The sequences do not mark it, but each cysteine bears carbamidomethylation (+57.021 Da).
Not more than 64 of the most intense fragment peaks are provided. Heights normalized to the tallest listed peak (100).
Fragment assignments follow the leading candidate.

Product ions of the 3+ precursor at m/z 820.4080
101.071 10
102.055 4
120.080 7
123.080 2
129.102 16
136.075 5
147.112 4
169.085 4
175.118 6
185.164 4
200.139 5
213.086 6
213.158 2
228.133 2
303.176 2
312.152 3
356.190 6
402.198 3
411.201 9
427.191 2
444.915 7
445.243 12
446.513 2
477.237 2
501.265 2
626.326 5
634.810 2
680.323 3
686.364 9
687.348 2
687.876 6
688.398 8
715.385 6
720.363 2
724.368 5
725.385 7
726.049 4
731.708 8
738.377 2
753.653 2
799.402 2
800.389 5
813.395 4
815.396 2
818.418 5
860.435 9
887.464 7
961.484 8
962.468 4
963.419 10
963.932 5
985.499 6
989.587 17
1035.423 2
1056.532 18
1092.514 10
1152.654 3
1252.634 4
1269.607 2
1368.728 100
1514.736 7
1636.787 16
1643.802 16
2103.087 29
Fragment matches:
101.071,immonium Q
175.118,y1
303.176,y2
634.810,b12++
800.389,b15++
860.435,y7
961.484,y8
985.499,b9
1056.532,b10
1092.514,y9
Possible peptides:
* LIQRGSNTDAPDVMTGNCLLQR (confidence 0.90)
Mods: only the fixed ones
Molecular formula: C100H171N33O35S2
Precursor error: -1.4 ppm
Source protein: Rabankyrin-5 (Ankfy1, Q810B6)
Protein positions: 443-464
Organism: Mus musculus

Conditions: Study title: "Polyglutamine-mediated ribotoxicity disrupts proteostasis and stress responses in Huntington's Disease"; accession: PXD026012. Species listed for the study: Homo sapiens and Mus musculus. The study asks how polyglutamine-expanded huntingtin disrupts translation, leading to ribosome pausing, collisions and eIF5A depletion in Huntington's disease models. Proteomics was done on isolated polysomes, including RNase-digested polysomes, and on detergent-resistant aggregate fractions from HD mouse brain and cultured cells. Polysome or detergent-resistant aggregate proteins precipitated with methanol-chloroform, reduced, alkylated and trypsin digested in urea. Peptides were separated by nanoLC on a C18 EASY-Spray column and analysed by data-dependent MS/MS on a Q Exactive Plus or Orbitrap Elite. The sample: method: HCD, Orbitrap MS/MS peak list (MaxQuant). Enzyme used for proteolysis: trypsin. Fragment peaks have been charge-reduced to 1+ wherever their charge could be determined.